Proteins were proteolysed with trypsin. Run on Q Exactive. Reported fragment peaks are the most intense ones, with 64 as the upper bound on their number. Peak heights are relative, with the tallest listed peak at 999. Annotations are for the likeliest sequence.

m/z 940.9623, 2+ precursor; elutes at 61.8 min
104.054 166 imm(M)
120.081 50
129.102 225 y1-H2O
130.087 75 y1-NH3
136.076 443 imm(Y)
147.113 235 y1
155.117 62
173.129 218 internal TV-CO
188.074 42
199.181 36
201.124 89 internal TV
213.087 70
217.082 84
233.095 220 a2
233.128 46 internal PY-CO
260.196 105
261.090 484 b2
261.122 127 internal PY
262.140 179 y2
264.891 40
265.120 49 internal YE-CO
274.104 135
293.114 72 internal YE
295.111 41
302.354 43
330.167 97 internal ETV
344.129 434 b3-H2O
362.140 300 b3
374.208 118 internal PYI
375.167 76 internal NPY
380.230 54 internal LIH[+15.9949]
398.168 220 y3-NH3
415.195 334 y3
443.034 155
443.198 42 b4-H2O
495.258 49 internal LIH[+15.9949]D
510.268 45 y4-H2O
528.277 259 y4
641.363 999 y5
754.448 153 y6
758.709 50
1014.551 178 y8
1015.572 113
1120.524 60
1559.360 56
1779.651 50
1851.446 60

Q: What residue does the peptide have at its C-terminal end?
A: Lysine, written K.

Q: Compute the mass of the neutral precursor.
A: 1879.910 Da [(m/z − 1.00728) × 2].

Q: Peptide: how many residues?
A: 15 residues.

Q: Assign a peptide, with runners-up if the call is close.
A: METVYENPYILIH[+15.9949]DK - 90%

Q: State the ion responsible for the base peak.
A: You are looking at y5 at m/z 641.363, which corresponds to the last 5 residues (LIHDK), charge 1+.

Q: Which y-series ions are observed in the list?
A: y1, y2, y3, y4, y5, y6 and y8.

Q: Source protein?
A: Chaperonin GroEL (groL, A0A0B7GQ81, Treponema phagedenis), residues 210 to 224.

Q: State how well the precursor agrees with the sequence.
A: The mass error is +4.0 ppm, as the calculated m/z is 940.9586.